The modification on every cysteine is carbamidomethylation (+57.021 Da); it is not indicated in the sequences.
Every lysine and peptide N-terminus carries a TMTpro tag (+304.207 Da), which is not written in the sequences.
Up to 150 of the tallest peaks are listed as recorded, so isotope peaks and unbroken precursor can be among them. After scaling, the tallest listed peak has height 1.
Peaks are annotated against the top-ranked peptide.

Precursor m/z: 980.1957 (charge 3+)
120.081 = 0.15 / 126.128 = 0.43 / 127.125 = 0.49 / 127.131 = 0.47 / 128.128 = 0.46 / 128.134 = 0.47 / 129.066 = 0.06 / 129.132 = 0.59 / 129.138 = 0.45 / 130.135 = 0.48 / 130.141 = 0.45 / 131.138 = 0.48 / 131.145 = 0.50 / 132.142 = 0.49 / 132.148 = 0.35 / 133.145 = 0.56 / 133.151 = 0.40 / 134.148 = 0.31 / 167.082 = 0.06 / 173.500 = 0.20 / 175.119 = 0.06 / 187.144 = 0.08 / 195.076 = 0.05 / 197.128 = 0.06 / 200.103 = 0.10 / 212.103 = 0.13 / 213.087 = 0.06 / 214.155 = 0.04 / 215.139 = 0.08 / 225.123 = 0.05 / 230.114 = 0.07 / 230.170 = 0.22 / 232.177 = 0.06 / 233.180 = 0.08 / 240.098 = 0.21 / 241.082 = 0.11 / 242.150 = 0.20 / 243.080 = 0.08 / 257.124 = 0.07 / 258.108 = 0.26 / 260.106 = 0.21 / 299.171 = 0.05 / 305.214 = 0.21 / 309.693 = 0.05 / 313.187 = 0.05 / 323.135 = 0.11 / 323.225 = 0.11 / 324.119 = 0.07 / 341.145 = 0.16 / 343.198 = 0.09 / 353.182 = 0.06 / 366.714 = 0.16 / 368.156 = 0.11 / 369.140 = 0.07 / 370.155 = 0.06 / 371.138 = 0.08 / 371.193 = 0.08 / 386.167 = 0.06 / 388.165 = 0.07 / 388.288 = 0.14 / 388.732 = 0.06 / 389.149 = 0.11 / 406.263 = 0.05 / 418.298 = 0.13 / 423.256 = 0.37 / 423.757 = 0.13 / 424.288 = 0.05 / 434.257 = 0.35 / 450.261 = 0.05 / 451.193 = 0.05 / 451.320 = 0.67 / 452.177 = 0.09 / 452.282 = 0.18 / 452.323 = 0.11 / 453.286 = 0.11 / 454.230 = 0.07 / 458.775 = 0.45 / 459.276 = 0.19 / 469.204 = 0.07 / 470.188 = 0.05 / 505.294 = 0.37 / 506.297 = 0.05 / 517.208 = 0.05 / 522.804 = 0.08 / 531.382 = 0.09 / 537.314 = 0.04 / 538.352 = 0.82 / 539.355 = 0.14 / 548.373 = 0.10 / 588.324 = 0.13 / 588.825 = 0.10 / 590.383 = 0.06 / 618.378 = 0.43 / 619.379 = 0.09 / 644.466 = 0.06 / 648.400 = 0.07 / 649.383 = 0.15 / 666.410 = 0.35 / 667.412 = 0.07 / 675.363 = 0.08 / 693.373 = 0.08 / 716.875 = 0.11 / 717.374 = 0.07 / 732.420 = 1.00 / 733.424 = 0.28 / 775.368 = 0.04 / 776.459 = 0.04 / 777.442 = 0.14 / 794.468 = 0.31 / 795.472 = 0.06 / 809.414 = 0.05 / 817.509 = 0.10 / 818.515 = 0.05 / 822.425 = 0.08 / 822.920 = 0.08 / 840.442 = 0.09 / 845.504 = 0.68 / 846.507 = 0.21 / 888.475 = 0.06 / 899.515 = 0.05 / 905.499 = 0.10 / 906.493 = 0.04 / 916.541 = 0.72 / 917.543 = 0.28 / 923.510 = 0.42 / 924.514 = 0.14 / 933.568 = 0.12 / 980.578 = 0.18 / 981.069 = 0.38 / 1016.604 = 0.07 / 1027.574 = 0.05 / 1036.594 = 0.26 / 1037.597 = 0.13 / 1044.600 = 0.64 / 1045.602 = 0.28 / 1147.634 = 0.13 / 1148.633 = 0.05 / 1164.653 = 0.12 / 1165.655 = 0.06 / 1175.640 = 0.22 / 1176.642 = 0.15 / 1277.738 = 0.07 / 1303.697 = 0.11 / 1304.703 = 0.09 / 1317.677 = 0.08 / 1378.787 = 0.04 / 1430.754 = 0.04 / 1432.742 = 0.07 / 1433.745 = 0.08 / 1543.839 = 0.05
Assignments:
reporter ion 126.128
reporter ion 127.125
reporter ion 127.131
reporter ion 128.128
reporter ion 128.134
reporter ion 129.132
reporter ion 129.138
reporter ion 130.135
reporter ion 130.141
reporter ion 131.138
reporter ion 131.145
reporter ion 132.142
reporter ion 132.148
reporter ion 133.145
reporter ion 133.151
reporter ion 134.148
int. TL-CO 187.144
int. TL-H2O 197.128
int. AQ 200.103
int. QT-H2O 212.103
int. LQ-CO 214.155
int. TL 215.139
int. QT 230.114
int. QE-H2O 240.098
int. LQ 242.150
int. QQ 257.124
int. QE 258.108
int. QM 260.106
int. ALN 299.171
tag ion 305.214
int. LAQ 313.187
int. QTL 343.198
int. QLE-H2O 353.182
int. QEQ-H2O 368.156
int. MQE-H2O 371.138
int. QLE 371.193
int. QEQ 386.167
int. QMQ 388.165
y4-H2O++ 388.732
int. MQE 389.149
a1 406.263
b1 434.257
y1 451.320
y1 isotope 452.323
b2 505.294
b2 isotope 506.297
int. QMQE 517.208
y2 538.352
y2 isotope 539.355
a3 590.383
b3 618.378
b3 isotope 619.379
y3-H2O 648.400
y3-NH3 649.383
y3 666.410
y3 isotope 667.412
b4 732.420
b4 isotope 733.424
y4-H2O 776.459
y4-NH3 777.442
y4 794.468
y4 isotope 795.472
a5 817.509
a5 isotope 818.515
b5 845.504
b5 isotope 846.507
b6-NH3 899.515
y5-H2O 905.499
b6 916.541
b6 isotope 917.543
y5 923.510
y5 isotope 924.514
a7 1016.604
b7-NH3 1027.574
y6 1036.594
y6 isotope 1037.597
b7 1044.600
b7 isotope 1045.602
y7-NH3 1147.634
y7-NH3 isotope 1148.633
y7 1164.653
y7 isotope 1165.655
b8 1175.640
b8 isotope 1176.642
y8 1277.738
b9 1303.697
b9 isotope 1304.703
y9 1378.787
b10 1432.742
b10 isotope 1433.745
Candidate peptides: {"EALNLAQMQEQTLQLEQQSK": 0.99}
Modified residues: only the fixed ones; Elemental formula: C113[13C]14H214N30[15N]4O42S; Theoretical neutral mass: 2937.5727 Da; Error: -2.5 ppm; Share of listed intensity explained: 77%; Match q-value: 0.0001; Source protein: ATPase family AAA domain-containing protein 3A (Atad3a, Q3KRE0); Location: 72-91; Protein's organism: Rattus norvegicus; Measured neutral mass: 2937.565 Da; Residues whose order the peaks leave open: none

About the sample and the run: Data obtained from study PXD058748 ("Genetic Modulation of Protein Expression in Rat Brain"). The sample was sourced from Rattus norvegicus. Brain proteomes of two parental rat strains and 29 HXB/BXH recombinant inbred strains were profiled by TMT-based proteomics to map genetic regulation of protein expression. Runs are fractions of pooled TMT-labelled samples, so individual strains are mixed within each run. Conditions of this sample: material: whole brain. Enzymatic digestion was performed using trypsin. These are HCD spectra acquired on Orbitrap Fusion.